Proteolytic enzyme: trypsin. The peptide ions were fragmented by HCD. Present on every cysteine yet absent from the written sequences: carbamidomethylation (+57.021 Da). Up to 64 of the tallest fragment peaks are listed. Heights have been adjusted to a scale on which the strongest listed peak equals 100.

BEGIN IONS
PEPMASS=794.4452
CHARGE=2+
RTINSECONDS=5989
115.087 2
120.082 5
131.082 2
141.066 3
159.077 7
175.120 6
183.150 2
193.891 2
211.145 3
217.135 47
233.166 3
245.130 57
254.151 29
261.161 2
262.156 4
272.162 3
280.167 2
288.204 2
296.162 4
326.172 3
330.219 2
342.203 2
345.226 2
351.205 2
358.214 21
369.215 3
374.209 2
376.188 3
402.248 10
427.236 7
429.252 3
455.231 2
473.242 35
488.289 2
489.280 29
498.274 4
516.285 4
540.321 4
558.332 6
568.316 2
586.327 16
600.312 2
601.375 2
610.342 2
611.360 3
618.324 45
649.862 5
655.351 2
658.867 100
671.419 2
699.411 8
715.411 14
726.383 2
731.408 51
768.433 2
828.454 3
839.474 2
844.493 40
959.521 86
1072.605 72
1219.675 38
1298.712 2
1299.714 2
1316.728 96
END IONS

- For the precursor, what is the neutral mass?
  1586.876 Da, i.e. (m/z − 1.00728) × 2.

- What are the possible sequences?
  {"ASLPFLDLLESGGLR": 0.99}

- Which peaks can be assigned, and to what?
  - 120.082: immonium F
- 131.082: a2
- 141.066: b2-H2O
- 159.077: b2
- 175.120: y1
- 183.150: int LP-CO
- 211.145: int LP
- 217.135: int PF-CO
- 233.166: int FL-CO
- 245.130: int PF
- 254.151: b3-H2O
- 261.161: int FL
- 272.162: b3
- 288.204: y2
- 342.203: int LDL
- 345.226: y3
- 351.205: b4-H2O
- 358.214: int LPF
- 369.215: b4
- 376.188: int FLD
- 402.248: y4
- 473.242: int PFLD
- 488.289: a5
- 489.280: y5
- 498.274: b5-H2O
- 516.285: b5
- 586.327: int PFLDL
- 600.312: y6-H2O
- 610.342: y11²⁺
- 611.360: b6-H2O
- 618.324: y6
- 649.862: y12-H2O²⁺
- 658.867: y12²⁺
- 699.411: int PFLDLL
- 715.411: y13²⁺
- 726.383: b7-H2O
- 731.408: y7
- 839.474: b8-H2O
- 844.493: y8
- 959.521: y9
- 1072.605: y10
- 1219.675: y11
- 1298.712: y12-H2O
- 1299.714: y12-H2O 13C
- 1316.728: y12

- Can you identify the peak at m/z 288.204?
  m/z 288.204 = y2; the last 2 residues (LR), charge 1+.

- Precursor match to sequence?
  We calculate m/z 794.4407, so the error is +5.7 ppm.

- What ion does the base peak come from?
  The ion observed at m/z 658.867 is y12²⁺. It represents the last 12 residues (PFLDLLESGGLR), charge 2+.

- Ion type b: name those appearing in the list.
  b2, b3, b4 and b5.